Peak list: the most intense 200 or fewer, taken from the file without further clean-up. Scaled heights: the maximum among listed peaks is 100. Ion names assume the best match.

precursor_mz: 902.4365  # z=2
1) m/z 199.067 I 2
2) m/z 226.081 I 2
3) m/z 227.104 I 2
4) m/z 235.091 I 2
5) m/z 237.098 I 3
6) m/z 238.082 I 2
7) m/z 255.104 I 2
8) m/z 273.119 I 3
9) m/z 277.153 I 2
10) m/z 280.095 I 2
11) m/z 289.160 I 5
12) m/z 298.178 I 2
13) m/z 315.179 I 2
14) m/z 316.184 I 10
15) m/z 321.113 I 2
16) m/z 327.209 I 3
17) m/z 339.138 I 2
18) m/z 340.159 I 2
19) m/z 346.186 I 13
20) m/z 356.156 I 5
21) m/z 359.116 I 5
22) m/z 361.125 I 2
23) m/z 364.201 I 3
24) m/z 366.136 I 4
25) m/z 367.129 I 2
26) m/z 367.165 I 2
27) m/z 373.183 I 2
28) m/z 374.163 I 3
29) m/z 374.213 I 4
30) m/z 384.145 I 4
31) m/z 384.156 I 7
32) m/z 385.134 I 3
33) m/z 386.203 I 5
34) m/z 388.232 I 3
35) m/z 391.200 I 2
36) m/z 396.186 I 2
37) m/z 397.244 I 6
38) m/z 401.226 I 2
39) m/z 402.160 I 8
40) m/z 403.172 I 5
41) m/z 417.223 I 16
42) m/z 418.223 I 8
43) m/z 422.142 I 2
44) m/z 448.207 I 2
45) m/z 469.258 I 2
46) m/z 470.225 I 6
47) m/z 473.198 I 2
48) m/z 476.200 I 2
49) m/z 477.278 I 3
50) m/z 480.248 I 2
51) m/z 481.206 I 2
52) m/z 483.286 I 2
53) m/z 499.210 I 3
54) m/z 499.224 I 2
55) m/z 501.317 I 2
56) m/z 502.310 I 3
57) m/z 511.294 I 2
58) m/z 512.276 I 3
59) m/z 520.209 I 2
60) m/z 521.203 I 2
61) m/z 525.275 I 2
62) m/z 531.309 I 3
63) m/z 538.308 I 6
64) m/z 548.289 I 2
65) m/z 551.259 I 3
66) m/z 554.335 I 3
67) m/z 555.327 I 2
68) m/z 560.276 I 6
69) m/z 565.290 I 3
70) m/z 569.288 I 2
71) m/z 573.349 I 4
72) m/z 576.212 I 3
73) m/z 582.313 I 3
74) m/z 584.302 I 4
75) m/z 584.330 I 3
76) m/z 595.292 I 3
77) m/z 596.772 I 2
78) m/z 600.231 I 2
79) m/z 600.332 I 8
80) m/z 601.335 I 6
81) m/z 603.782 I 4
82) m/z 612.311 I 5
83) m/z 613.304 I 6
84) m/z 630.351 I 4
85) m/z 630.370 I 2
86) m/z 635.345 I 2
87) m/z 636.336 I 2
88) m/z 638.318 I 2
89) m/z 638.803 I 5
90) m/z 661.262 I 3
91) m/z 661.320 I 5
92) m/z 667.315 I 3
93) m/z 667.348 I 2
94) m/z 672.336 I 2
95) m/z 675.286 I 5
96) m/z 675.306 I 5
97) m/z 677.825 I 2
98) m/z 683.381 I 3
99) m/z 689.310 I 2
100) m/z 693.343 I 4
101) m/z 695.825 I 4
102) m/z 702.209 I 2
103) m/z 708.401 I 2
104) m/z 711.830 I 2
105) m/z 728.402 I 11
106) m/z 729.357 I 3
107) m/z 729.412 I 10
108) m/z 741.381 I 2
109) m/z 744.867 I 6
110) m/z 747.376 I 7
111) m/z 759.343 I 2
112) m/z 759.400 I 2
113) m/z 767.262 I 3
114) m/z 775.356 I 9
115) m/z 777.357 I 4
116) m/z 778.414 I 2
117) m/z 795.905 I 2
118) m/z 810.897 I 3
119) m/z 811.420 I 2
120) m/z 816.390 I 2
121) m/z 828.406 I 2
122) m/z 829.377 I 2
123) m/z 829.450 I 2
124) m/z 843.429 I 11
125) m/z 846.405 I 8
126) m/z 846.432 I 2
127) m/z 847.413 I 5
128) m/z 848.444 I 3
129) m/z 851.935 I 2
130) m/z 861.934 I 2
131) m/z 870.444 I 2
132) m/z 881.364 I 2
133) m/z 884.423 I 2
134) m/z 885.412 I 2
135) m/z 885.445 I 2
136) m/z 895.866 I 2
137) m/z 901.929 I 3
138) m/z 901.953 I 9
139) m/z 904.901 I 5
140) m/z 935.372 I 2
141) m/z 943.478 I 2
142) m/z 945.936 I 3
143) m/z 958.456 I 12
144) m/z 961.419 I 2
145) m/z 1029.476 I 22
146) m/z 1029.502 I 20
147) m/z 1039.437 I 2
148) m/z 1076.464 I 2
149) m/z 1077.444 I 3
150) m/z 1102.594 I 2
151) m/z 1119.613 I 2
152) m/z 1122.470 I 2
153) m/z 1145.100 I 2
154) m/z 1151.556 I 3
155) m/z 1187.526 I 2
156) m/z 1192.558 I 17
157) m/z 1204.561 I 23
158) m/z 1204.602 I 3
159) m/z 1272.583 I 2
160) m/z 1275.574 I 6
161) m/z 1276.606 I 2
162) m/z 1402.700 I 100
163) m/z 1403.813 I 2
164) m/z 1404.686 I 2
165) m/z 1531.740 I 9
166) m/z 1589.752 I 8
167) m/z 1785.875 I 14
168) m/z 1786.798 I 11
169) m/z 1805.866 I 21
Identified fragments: 289.160 = y2+ +NR, 346.186 = y3+ +G, 417.223 = y4+ +A, 728.402 = y7+ +PTL, 843.429 = y8+ +D, 958.456 = y9+ +D, 1029.502 = y10+ +A, 1192.558 = y11+ +Y, 596.772 = y11++, 1402.700 = y13+ +PL, 1531.740 = y14+ +E, 273.119 = b3+ +ANS, 402.160 = b4+ +E, 499.210 = b5+ +P, 775.356 = b7+ +LY, 846.405 = b8+ +A, 961.419 = b9+ +D, 1076.464 = b10+ +D, 693.343 = y13-NH3++, 255.104 = b3-H2O+, 384.156 = b4-H2O+, 385.134 = b4-NH3+, 481.206 = b5-H2O+, 829.377 = b8-NH3+, 374.163 = a4+, 227.104 = internal-EP, 277.153 = internal-LY, 418.223 = y4+ isotope, 729.412 = y7+ isotope, 847.413 = b8+ isotope
Plausible peptides:
1. ANSEPLYADDPTLAGNR, high
Elemental formula: C76H118N22O29; Theoretical neutral mass: 1802.8435 Da; Mass error: +8.3 ppm; Share of listed intensity explained: 38%; Bonds covered: 11 of 16; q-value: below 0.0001; From protein: Chemotaxis motB protein (CCNA_01644, A0A0H3C8L1); Position in protein: 265-281; Organism: Caulobacter vibrioides
Likely interfering peptide: TLTVNAPM[Oxidation]NSEELVNR, 2+, precursor 902.45. Ions: 316.184 = b3+, 388.232 = y3+, 600.332 = b6+, 630.351 = y5+, 759.400 = y6+, 846.432 = y7+, 1204.561 = y10+, 1589.752 = y14+

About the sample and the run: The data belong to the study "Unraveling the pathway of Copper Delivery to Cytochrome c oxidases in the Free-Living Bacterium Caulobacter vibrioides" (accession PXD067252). Organism(s): Caulobacter vibrioides NA1000. Recorded for this sample: strain: NA1000; material: whole cells. Enzymatic digestion was performed using trypsin. Run on timsTOF Pro.